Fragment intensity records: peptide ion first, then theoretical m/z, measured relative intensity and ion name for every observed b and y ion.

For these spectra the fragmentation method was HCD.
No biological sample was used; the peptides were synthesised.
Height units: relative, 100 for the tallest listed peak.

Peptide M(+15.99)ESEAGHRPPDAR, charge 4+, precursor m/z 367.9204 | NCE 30
175.119 13 y1
246.156 100 y2
277.085 4 b2
278.148 9 y5++
283.488 35 y7+++
302.495 23 y8+++
326.174 20 y9+++
356.198 23 y6++
361.183 9 y3
398.199 7 y11+++
424.728 29 y7++
453.239 49 y8++
458.236 8 y4
488.757 46 y9++
553.279 12 y10++
555.289 21 y5
596.794 3 y11++
661.316 5 y12++

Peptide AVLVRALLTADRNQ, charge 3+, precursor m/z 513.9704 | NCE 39
147.076 11 y1
171.113 54 b2
261.119 9 y2
270.187 2 b5++
284.197 8 b3
302.146 1 y5++
305.705 1 b6++
352.670 1 y6++
362.247 1 b7++
383.265 1 b4
417.220 39 y3
532.247 30 y4
539.366 12 b5
579.323 7 y10++
603.284 42 y5
610.404 18 b6
628.857 24 y11++
640.396 1 b12++
685.399 100 y12++
704.332 46 y6
723.488 22 b7
734.933 5 y13++
817.416 13 y7
836.572 7 b8
930.500 5 y8
937.619 1 b9
1001.537 8 y9

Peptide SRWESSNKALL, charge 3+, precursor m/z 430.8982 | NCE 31
132.102 100 y1
244.140 49 b2
245.186 9 y2
280.135 8 b4++
430.220 37 b3
444.318 10 y4
488.236 25 b8++
523.754 58 b9++
558.361 12 y5
559.262 71 b4
580.296 13 b10++
645.393 9 y6
646.294 26 b5
733.326 14 b6
847.369 33 b7
975.464 10 b8

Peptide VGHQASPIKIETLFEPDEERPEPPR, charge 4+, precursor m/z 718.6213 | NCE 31
157.097 9 b2
175.119 26 y1
294.156 38 b3
294.159 38 y7+++
339.172 9 b7++
369.224 52 y3
376.214 7 y6++
422.215 23 b4
440.735 18 y7++
459.761 4 b9++
493.252 20 b5
505.257 35 y8++
516.303 18 b10++
580.284 31 b6
580.825 16 b11++
595.320 9 y5
611.297 65 y10++
631.349 8 b12++
675.818 27 y11++
677.337 10 b7
687.891 6 b13++
694.688 12 y17+++
749.352 100 y12++
764.734 7 y19+++
790.421 45 b8
793.745 9 y20+++
805.894 38 y13++
817.424 20 y21+++
825.946 5 b15++
856.418 80 y14++
918.516 10 b9
920.939 61 y15++
977.481 46 y16++
1041.529 6 y17++

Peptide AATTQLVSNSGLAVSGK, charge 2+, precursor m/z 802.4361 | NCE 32
143.081 12 b2
147.113 9 y1
204.134 18 y2
244.129 17 b3
291.166 76 y3
345.177 5 b4
390.235 30 y4
461.272 34 y5
473.235 16 b5
566.322 1 y12++
574.356 7 y6
586.320 19 b6
631.377 17 y7
685.388 5 b7
718.409 21 y8
772.420 2 b8
832.452 22 y9
919.484 100 y10
973.495 1 b10
1018.553 77 y11
1030.516 1 b11
1131.637 43 y12
1143.600 1 b12
1214.638 1 b13
1259.695 11 y13
1360.743 5 y14
1461.791 1 y15

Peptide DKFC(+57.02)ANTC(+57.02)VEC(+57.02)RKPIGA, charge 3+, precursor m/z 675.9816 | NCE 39
147.076 24 y2
244.129 73 b2
260.160 11 y3
357.213 52 y4
391.198 52 b3
419.182 14 b7++
485.308 13 y5
551.228 15 b4
595.294 14 y10++
622.265 9 b5
641.409 27 y6
645.818 17 y11++
702.840 10 y12++
736.308 8 b6
738.358 21 y13++
801.440 68 y7
818.374 21 y14++
930.483 100 y8
1029.551 49 y9
1189.582 43 y10
1290.629 17 y11